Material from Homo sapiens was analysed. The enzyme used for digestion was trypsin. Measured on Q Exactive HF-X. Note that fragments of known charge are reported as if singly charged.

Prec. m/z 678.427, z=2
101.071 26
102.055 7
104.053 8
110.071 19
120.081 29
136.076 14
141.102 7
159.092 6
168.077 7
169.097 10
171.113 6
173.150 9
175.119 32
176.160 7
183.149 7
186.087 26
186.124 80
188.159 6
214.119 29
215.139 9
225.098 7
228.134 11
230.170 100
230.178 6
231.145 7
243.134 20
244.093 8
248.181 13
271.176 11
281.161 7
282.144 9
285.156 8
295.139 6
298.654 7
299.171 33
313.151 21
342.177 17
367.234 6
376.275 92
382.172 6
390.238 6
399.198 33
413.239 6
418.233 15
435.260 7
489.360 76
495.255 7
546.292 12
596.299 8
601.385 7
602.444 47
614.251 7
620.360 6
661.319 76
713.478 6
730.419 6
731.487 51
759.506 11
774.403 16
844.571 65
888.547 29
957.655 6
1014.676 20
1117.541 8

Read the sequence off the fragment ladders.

The neutral mass is 1354.839 Da for the 2+ precursor at m/z 678.427.

The y-ion series, read from the C-terminus, with a start of 19.018 (water plus a proton):
y1 376.275: +357.257 = K(+229.16)
y2 489.360: +113.085 = L/I
y3 602.444: +113.084 = L/I
y4 731.487: +129.043 = E
y5 844.571: +113.084 = L/I
y6 957.655: +113.084 = L/I
y7 1014.676: +57.021 = G
MH+ exceeds the last y ion by 341.17, corresponding to a gap, left open

b ladder, read from the N-terminal end, beginning with a proton (1.007):
b2 214.119: +213.112 = a gap, perhaps G + R, or N + V
b3 342.177: +128.058 = Q
b4 399.198: +57.021 = G

That gives (213.112 Da)QGLLELLK(+229.16); these steps do not settle the rest. I and L are not distinguished.

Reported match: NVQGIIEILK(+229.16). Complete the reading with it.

NV accounts for the 213.112 gap (calc. 213.111).
Calculated mass 1354.839 Da; observed 1354.839 Da.

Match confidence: 0.99
Assignments: 101.07 (immonium Q), 102.06 (immonium E), 171.11 (internal GI), 186.09 (internal QG), 186.12 (a2), 214.12 (b2), 215.14 (internal IE-28), 228.13 (internal VQ), 230.17 (tag ion), 243.13 (internal IE), 285.16 (internal VQG), 299.17 (internal QGI), 342.18 (b3), 376.28 (y1), 382.17 (b4-17), 399.20 (b4), 413.24 (internal GIIE), 489.36 (y2), 495.26 (b5-17), 602.44 (y3), 713.48 (y4-18), 731.49 (y4), 844.57 (y5), 957.66 (y6), 1014.68 (y7)